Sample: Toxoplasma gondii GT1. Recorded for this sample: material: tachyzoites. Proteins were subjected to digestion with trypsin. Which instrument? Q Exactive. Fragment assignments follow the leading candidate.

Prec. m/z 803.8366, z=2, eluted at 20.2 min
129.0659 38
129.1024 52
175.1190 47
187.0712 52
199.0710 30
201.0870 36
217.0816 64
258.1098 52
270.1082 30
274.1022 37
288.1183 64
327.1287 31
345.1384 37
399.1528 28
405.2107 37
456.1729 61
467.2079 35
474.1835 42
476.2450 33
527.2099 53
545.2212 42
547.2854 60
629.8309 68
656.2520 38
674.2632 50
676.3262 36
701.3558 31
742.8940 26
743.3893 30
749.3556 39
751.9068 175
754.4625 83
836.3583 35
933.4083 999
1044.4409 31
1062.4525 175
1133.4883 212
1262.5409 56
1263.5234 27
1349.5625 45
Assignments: b(2) at 129.0659; y(1) at 175.1190; internal-GE at 187.0712; internal-ES-H2O at 199.0710; internal-EA at 201.0870; internal-ES at 217.0816; b(3) at 258.1098; internal-SEA-H2O at 270.1082; internal-GES at 274.1022; internal-SEA at 288.1183; b(4)-H2O at 327.1287; b(4) at 345.1384; y(3) at 405.2107; b(5)-H2O at 456.1729; y(8)++ at 467.2079; b(5) at 474.1835; y(4) at 476.2450; b(6)-H2O at 527.2099; b(6) at 545.2212; y(5) at 547.2854; b(7)-H2O at 656.2520; b(7) at 674.2632; y(6) at 676.3262; y(7) at 836.3583; y(8) at 933.4083; y(9)-H2O at 1044.4409; y(9) at 1062.4525; y(10) at 1133.4883; y(11) at 1262.5409; y(12) at 1349.5625
Best match: AGESEAEPC[+57.0215]EAATER (99%)
PTMs: carbamidomethylation on C9; Mass error: +0.6 ppm; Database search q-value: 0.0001; Protein: Uncharacterized protein (TGGT1_314470, S7UTX7); Taxon: Toxoplasma gondii; Measured neutral mass: 1605.659 Da